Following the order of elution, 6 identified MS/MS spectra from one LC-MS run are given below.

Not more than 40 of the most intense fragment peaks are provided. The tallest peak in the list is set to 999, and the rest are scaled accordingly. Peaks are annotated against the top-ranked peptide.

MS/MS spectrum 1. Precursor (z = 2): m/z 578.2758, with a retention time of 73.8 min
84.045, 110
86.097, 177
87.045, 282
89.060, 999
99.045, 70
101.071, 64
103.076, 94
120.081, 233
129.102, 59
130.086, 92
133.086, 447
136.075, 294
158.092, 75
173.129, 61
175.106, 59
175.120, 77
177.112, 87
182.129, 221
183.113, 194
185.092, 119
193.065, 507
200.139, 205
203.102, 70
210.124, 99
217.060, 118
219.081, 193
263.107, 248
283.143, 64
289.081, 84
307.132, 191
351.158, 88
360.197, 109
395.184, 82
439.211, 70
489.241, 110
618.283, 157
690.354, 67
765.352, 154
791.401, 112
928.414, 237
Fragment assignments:
y1: 175.120
y4: 360.197
y5: 489.241
y6: 618.283
y7: 765.352
y8: 928.414
y1-NH3: 158.092
b2-H2O: 210.124
a1: 101.071
a2: 200.139
Imm-E-H2O: 84.045
Imm-F: 120.081
Imm-Y: 136.075
Assignment: QVYFEEAGGR
How sure: 99%
Next best: none
Molecular formula: C51H74N14O17
Explained intensity: 28%
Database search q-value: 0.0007
Taxon: Mycolicibacterium smegmatis
Observed mass: 1154.537 Da

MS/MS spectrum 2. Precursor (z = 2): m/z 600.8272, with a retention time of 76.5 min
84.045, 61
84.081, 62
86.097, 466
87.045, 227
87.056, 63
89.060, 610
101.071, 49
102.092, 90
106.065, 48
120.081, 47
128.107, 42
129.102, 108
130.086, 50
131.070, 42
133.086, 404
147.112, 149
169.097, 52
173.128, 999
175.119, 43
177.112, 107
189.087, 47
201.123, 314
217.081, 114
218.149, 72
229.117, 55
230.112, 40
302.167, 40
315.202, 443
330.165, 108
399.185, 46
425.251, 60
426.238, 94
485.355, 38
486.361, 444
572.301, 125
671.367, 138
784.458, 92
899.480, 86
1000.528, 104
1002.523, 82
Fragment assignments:
y1: 147.112
y2: 218.149
y3: 315.202
y5: 572.301
y6: 671.367
y7: 784.458
y8: 899.480
y9: 1000.528
b2: 201.123
b3: 302.167
y1-H2O: 129.102
y1-NH3: 130.086
y4-H2O: 425.251
y4-NH3: 426.238
b4-H2O: 399.185
a2: 173.128
int PA: 169.097
int TD-CO: 189.087
int TD: 217.081
int DL: 229.117
int LTD: 330.165
Imm-E-H2O: 84.045
Imm-K-NH3: 84.081
Imm-L/I: 86.097
Imm-Q: 101.071
Assignment: SLTDLVEQPAK
How sure: 99%
Next best: none
Molecular formula: C52H89N13O19
Explained intensity: 63%
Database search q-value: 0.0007
Taxon: Mycolicibacterium smegmatis
Observed mass: 1199.640 Da

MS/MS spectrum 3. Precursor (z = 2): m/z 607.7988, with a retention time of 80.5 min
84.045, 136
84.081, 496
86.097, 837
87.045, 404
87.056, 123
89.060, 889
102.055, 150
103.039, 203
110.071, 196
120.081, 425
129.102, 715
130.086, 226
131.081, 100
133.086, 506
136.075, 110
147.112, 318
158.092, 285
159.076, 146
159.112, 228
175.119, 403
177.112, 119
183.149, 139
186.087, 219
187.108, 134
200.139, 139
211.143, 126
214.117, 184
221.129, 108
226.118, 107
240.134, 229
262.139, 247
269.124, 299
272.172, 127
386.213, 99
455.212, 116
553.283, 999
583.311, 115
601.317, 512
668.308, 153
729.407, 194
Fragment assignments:
y1: 175.119
y5: 553.283
y6: 668.308
b2: 186.087
b3-H2O: 269.124
a1: 87.056
a2: 158.092
Imm-L/I: 86.097
Imm-H: 110.071
Imm-F: 120.081
Assignment: NATFIDPSGHR
How sure: 90%
Next best: none
Molecular formula: C52H79N17O17
Explained intensity: 35%
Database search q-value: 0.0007
Taxon: Mycolicibacterium smegmatis
Observed mass: 1213.583 Da

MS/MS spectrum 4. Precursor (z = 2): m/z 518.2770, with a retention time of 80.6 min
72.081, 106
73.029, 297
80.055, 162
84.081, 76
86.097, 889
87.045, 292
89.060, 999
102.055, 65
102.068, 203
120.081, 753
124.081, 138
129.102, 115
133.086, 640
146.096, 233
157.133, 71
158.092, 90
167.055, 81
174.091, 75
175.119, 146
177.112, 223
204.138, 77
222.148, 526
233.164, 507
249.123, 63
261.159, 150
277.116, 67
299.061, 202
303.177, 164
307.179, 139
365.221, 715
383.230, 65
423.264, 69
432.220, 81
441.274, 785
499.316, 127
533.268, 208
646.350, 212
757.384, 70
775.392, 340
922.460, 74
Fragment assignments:
y1: 175.119
y3: 303.177
y4: 432.220
y5: 533.268
y6: 646.350
y7: 775.392
y8: 922.460
b2: 261.159
y1-NH3: 158.092
y7-H2O: 757.384
a2: 233.164
Imm-L/I: 86.097
Imm-E: 102.055
Imm-F: 120.081
Assignment: LFELTEAGR
How sure: 99%
Next best: none
Molecular formula: C46H74N12O15
Explained intensity: 36%
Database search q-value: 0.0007
Observed mass: 1034.539 Da

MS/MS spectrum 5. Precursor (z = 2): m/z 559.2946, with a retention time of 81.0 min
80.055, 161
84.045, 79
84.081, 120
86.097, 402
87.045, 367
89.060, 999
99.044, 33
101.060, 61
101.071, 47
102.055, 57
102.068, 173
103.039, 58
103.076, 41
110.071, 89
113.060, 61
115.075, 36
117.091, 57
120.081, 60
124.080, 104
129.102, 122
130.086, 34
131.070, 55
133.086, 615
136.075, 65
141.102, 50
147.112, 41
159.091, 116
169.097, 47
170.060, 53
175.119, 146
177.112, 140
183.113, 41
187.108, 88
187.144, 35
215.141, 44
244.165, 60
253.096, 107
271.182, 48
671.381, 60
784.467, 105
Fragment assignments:
y1: 175.119
y7: 671.381
y8: 784.467
Imm-L/I: 86.097
Imm-W: 159.091
Assignment: WM(ox)LSGPVGVR
How sure: 90%
Next best: none
Molecular formula: C50H80N14O13S
Explained intensity: 16%
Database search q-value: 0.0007
Taxon: Mycolicibacterium smegmatis
Observed mass: 1116.575 Da

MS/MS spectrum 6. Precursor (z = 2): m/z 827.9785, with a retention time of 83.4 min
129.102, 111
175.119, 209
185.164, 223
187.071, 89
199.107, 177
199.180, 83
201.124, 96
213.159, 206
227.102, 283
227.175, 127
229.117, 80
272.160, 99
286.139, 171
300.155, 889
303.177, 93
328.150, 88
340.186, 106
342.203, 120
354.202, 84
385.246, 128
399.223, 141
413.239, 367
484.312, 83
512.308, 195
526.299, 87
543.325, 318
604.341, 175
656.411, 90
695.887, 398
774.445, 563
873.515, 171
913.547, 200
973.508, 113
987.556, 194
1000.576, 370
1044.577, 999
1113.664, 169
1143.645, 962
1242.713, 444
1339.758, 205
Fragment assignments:
y1: 175.119
y3: 303.177
y6: 604.341
y8: 774.445
y9: 873.515
y10: 987.556
y11: 1044.577
y12: 1143.645
y13: 1242.713
b2: 187.071
b3: 300.155
b4: 413.239
b5: 512.308
a3: 272.160
a4: 385.246
a5: 484.312
int LV-CO: 185.164
int LL-CO: 199.180
int LS: 201.124
int LV: 213.159
int LL: 227.175
int DL: 229.117
int DLL: 342.203
Assignment: ADLLVVGNVGLSTIAGR
How sure: 99%
Next best: none
Molecular formula: C72H127N21O23
Explained intensity: 68%
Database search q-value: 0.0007
Taxon: Mycolicibacterium smegmatis
Observed mass: 1653.942 Da

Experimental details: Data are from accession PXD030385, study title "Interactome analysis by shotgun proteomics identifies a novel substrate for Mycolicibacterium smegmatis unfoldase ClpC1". The sample is from Mycolicibacterium smegmatis MC2 155. Experimental condition: strain: MC2155; treatment: anti-FLAG co-immunoprecipitation. Digestion was done with trypsin. The peptides were measured on Q Exactive.